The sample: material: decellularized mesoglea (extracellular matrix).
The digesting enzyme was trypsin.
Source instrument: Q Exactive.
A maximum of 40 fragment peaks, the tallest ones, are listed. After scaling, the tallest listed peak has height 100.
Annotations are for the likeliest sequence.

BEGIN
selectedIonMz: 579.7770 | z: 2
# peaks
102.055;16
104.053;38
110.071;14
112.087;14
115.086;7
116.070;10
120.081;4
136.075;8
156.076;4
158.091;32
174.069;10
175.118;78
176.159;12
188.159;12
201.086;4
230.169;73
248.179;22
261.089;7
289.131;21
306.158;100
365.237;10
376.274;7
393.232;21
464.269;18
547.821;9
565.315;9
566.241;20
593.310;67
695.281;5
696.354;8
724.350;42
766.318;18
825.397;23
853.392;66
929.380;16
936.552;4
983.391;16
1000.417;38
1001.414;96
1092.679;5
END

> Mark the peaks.
102.055: imm E
104.053: imm M
112.087: imm R-NH3
136.075: imm Y
158.091: y1-NH3
175.118: y1
201.086: AE internal
230.169: tag ion
261.089: EM internal
289.131: y2-NH3
306.158: y2
365.237: a1
393.232: b1
464.269: b2
565.315: a3
566.241: y4
593.310: b3
695.281: y5
696.354: a4
724.350: b4
766.318: y6
825.397: a5
853.392: b5

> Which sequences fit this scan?
1. [+229.1629]-YAEMEMR, 99%

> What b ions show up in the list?
b1, b2, b3, b4 and b5.